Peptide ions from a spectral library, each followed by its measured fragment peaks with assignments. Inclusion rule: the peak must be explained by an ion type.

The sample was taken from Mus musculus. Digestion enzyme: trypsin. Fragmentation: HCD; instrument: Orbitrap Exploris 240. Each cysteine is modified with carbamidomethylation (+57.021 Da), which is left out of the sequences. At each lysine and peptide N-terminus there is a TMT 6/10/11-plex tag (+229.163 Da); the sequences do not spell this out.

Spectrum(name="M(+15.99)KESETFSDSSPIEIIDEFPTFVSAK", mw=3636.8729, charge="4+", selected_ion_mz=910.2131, peakList=[(120.079, 43, "imm F"), (171.110, 11, "internal PT-CO"), (181.094, 17, "internal PT-H2O"), (183.146, 26, "internal PI-CO"), (199.104, 13, "internal PT"), (211.141, 19, "internal PI"), (215.135, 7, "internal IE-CO"), (229.115, 10, "internal ID"), (230.166, 18, "whole tag"), (243.130, 8, "internal IE"), (245.073, 10, "internal DE"), (328.160, 15, "internal FPT-H2O"), (340.181, 39, "internal PIE"), (346.171, 13, "internal FPT"), (358.155, 6, "internal IDE"), (376.270, 31, "y1"), (447.306, 31, "y2"), (453.263, 8, "internal PIEI"), (489.787, 6, "y7^2+"), (534.336, 97, "y3"), (540.287, 5, "b5^2+"), (590.808, 13, "b6^2+"), (633.403, 55, "y4"), (664.341, 16, "b7^2+"), (707.856, 10, "b8^2+"), (765.368, 34, "b9^2+"), (780.468, 28, "y5"), (799.879, 12, "b10-H2O^2+"), (808.884, 22, "b10^2+"), (809.385, 25, "b10^2+ isotope"), (843.394, 68, "b11-H2O^2+"), (852.399, 82, "b11^2+"), (881.514, 21, "y6"), (891.920, 7, "b12-H2O^2+"), (892.421, 10, "b12-H2O^2+ isotope"), (957.465, 23, "b13^2+"), (960.555, 7, "y7-H2O"), (978.565, 100, "y7"), (1021.985, 48, "b14^2+"), (1022.487, 71, "b14^2+ isotope"), (1078.526, 7, "b15^2+"), (1079.028, 13, "b15^2+ isotope"), (1125.630, 9, "y8"), (1369.695, 6, "y10"), (1703.788, 6, "b11")])
Probability: 99%

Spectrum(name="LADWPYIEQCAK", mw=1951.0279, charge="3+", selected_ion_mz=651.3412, peakList=[(133.041, 5, "imm C(cam)"), (136.074, 2, "imm Y"), (159.089, 12, "imm W"), (215.136, 3, "internal IE-CO"), (230.166, 21, "whole tag"), (233.125, 10, "internal PY-CO"), (240.094, 5, "internal EQ-H2O"), (243.130, 4, "internal IE"), (258.104, 3, "internal EQ"), (261.119, 8, "internal PY"), (304.170, 2, "y3^2+"), (315.254, 4, "a1"), (343.249, 7, "b1"), (374.201, 1, "internal PYI"), (376.270, 32, "y1"), (414.285, 7, "b2"), (447.306, 41, "y2"), (503.241, 1, "internal PYIE"), (529.310, 100, "b3"), (590.307, 1, "y3-NH3"), (607.333, 41, "y3"), (687.391, 12, "a4"), (697.373, 1, "b4-H2O"), (715.385, 92, "b4"), (718.362, 12, "y4-NH3"), (735.389, 17, "y4"), (812.436, 11, "b5"), (846.419, 5, "y5-H2O"), (864.429, 17, "y5"), (947.502, 12, "a6"), (960.489, 1, "y6-NH3"), (975.496, 30, "b6"), (1060.588, 2, "a7"), (1088.579, 3, "b7")])
Probability: 99%

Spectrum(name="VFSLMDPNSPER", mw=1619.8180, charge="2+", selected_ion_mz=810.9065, peakList=[(112.085, 1, "imm R-NH3"), (120.079, 2, "imm F"), (158.090, 2, "y1-NH3"), (175.116, 12, "y1"), (185.089, 1, "internal SP"), (199.104, 2, "internal PE-CO"), (212.100, 3, "internal PN"), (227.099, 3, "internal PE"), (230.166, 25, "whole tag"), (287.130, 1, "y2-NH3"), (299.130, 3, "internal PNS"), (301.239, 12, "a1"), (329.233, 14, "b1"), (384.182, 10, "y3-NH3"), (401.208, 4, "y3"), (448.305, 1, "a2"), (471.212, 3, "y4-NH3"), (476.300, 7, "b2"), (488.239, 2, "y4"), (525.222, 1, "internal PNSPE"), (535.336, 2, "a3"), (545.320, 2, "b3-H2O"), (563.331, 12, "b3"), (585.253, 2, "y5-NH3"), (648.419, 4, "a4"), (658.403, 2, "b4-H2O"), (676.412, 11, "b4"), (681.320, 3, "y6-H2O"), (682.303, 8, "y6-NH3"), (699.329, 100, "y6"), (797.329, 1, "y7-NH3"), (807.450, 6, "b5"), (814.357, 1, "y7"), (922.475, 33, "b6"), (945.393, 2, "y8"), (1058.473, 1, "y9"), (1133.567, 1, "b8"), (1145.505, 3, "y10"), (1292.570, 8, "y11")])
Probability: 99%

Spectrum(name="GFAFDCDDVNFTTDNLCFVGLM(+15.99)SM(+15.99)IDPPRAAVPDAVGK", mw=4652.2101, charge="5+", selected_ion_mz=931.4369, peakList=[(120.079, 21, "imm F"), (133.041, 7, "imm C(cam)"), (185.089, 4, "internal DP-CO"), (213.084, 6, "internal DP"), (230.073, 3, "internal DN"), (230.167, 6, "whole tag"), (234.120, 3, "internal NF-CO"), (235.071, 2, "internal M(+15.99)S"), (262.115, 3, "internal NF"), (276.061, 6, "internal DC"), (280.107, 4, "internal CF-CO"), (284.120, 8, "internal PDA"), (308.102, 3, "internal CF"), (331.120, 3, "internal TDN"), (376.270, 6, "y1"), (383.187, 2, "internal AVPD"), (391.086, 8, "internal DCD"), (408.239, 7, "y6^2+"), (433.290, 30, "y2"), (434.254, 6, "b2"), (444.201, 3, "internal TDNL"), (493.280, 5, "internal PPRAA"), (505.289, 22, "b3"), (506.111, 6, "internal DCDD"), (532.357, 9, "y3"), (592.347, 12, "internal PPRAAV"), (603.393, 18, "y4"), (624.361, 3, "a4"), (652.355, 24, "b4"), (694.901, 4, "y12-H2O^2+"), (695.397, 6, "y12-NH3^2+"), (703.907, 100, "y12^2+"), (718.417, 6, "y5"), (761.419, 2, "y13^2+"), (767.379, 27, "b5"), (815.468, 23, "y6"), (902.994, 5, "y16-CH4SO^2+"), (927.406, 5, "b6"), (934.991, 3, "y16^2+"), (935.494, 4, "y16^2+ isotope"), (1042.432, 7, "b7"), (1061.562, 7, "y19-CH4SO^2+"), (1093.560, 3, "y19^2+"), (1157.457, 43, "b8"), (1256.523, 13, "b9"), (1370.565, 12, "b10"), (1406.810, 7, "y12"), (1517.630, 3, "b11")])
Probability: 99%